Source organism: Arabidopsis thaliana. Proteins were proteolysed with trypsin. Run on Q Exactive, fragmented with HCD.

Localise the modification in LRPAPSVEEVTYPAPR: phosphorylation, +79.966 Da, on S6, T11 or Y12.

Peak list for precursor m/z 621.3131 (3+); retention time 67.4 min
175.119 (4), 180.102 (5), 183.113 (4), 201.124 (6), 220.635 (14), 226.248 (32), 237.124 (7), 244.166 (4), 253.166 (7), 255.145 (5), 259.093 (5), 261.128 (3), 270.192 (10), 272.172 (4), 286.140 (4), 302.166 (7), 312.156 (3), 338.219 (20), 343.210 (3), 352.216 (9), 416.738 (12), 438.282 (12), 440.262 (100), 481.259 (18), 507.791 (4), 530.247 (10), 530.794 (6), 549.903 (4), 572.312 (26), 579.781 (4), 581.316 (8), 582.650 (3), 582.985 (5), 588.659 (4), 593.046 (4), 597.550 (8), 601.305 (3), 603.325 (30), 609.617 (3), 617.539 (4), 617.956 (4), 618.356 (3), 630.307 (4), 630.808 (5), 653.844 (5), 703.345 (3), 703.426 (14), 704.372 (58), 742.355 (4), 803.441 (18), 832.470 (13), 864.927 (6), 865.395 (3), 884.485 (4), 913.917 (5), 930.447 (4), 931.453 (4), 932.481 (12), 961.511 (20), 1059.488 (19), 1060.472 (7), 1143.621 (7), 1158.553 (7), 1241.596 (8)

Assigned site S6: LRPAPS(+79.97)VEEVTYPAPR. When tested against y6 at 704.372, y7 at 803.441 and b9 at 1059.488, the placement at S6 holds and the placement at T11 does not. Placement on S6 fits y5 at 603.325, y6 at 704.372 and b9 at 1059.488; placement on Y12 does not.

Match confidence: 99%
Peak annotations:
mz,ion
175.119,y1 +R
272.172,y2 +P
343.210,y3 +A
440.262,y4 +P
220.635,y4(2+)
603.325,y5 +Y
302.166,y5(2+)
704.372,y6 +T
803.441,y7 +V
932.481,y8 +E
270.192,b2 +LR
438.282,b4 +PA
930.447,b8
1059.488,b9 +E
530.247,b9(2+)
1158.553,b10 +V
579.781,b10(2+)
630.307,b11(2+) +T
255.145,y2-NH3
253.166,b2-NH3
703.426,b7-H3PO4
352.216,b7-H3PO4(2+)
832.470,b8-H3PO4
416.738,b8-H3PO4(2+)
961.511,b9-H3PO4
481.259,b9-H3PO4(2+)
530.794,b10-H3PO4(2+)
1241.596,b11-H2O
581.316,b11-H3PO4(2+)
588.659,precursor-H3PO4(3+)
183.113,internal-VT-H2O
201.124,internal-VT
259.093,internal-EE
630.808,b11(2+) iso1
931.453,b8 iso1